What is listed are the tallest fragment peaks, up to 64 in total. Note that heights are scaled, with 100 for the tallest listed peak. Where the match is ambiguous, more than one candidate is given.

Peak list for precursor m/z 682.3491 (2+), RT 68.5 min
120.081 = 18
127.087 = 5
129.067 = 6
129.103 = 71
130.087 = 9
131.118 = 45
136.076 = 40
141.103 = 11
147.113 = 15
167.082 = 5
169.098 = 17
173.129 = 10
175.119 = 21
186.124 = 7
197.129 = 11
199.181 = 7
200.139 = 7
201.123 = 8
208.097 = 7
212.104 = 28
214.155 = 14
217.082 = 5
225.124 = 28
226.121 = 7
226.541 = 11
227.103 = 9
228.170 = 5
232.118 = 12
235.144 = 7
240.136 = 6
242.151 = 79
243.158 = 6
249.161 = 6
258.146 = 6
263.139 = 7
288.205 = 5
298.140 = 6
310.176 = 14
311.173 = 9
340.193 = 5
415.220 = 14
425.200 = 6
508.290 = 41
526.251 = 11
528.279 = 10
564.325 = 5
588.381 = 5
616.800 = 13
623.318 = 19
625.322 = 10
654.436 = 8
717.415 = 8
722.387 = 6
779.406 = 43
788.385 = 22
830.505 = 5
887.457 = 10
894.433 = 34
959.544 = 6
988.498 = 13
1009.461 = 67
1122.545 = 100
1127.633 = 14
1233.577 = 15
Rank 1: IQIDDGVN[+0.9840]GYLR
Estimated probability: 99%
Chemical formula: C59H94N16O21
Calculated monoisotopic mass: 1362.6779 Da
Mass error: +4.2 ppm
Species: Fervidobacterium pennivorans
Neutral mass: 1362.684 Da
Stretches of unproven order: I1-Q2, G9-Y10
Assigned peaks: 1122.545 = y_10; 242.151 = b_2; 1009.461 = y_9; 779.406 = y_7; 508.290 = y_4; 136.076 = imm(Y); 894.433 = y_8; 225.124 = b_2-NH3; 175.119 = y_1; 623.318 = y_5; 1233.577 = y_11-NH3; 214.155 = a_2; 616.800 = y_11-H2O++; 722.387 = y_6; 288.205 = y_2

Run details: The sample was taken from Fervidobacterium pennivorans DSM 9078. Sample details: strain: DSM 9078; genome: CP003260. The peptides come from proteins digested with trypsin. Source instrument: Orbitrap Exploris 480.